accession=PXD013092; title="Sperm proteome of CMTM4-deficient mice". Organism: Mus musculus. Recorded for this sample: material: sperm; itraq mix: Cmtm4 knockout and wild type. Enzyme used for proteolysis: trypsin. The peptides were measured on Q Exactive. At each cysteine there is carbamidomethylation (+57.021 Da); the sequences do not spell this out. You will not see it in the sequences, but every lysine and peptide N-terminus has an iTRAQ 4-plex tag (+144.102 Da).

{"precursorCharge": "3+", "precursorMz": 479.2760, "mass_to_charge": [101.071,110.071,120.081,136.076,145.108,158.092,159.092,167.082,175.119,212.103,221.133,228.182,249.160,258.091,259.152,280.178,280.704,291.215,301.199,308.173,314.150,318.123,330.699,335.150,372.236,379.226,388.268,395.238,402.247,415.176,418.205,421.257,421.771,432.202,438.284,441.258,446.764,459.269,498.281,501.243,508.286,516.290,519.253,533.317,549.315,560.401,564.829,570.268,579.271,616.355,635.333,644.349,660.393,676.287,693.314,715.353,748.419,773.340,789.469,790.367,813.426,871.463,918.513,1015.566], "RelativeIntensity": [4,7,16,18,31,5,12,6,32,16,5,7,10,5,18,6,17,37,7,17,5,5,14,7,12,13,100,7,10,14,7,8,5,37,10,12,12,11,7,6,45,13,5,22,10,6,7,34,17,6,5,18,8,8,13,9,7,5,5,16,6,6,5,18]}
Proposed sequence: YLPENDLKR
Reliability: 0.99
Mass error: -0.9 ppm | Matched intensity: 26% | Source protein: Serine/threonine-protein phosphatase 6 catalytic subunit (Ppp6c, Q9CQR6) | Location: 18-26 | Organism: Mus musculus | Precursor neutral mass: 1434.806 Da
Identified fragments: 136.076 (immonium Y); 145.108 (cleaved tag); 158.092 (y1-NH3); 175.119 (y1); 280.178 (a1); 280.704 (y3 2+); 308.173 (b1); 395.238 (y5 2+); 421.257 (b2); 508.286 (y7 2+); 560.401 (y3); 564.829 (y8 2+); 789.469 (y5); 918.513 (y6); 1015.566 (y7)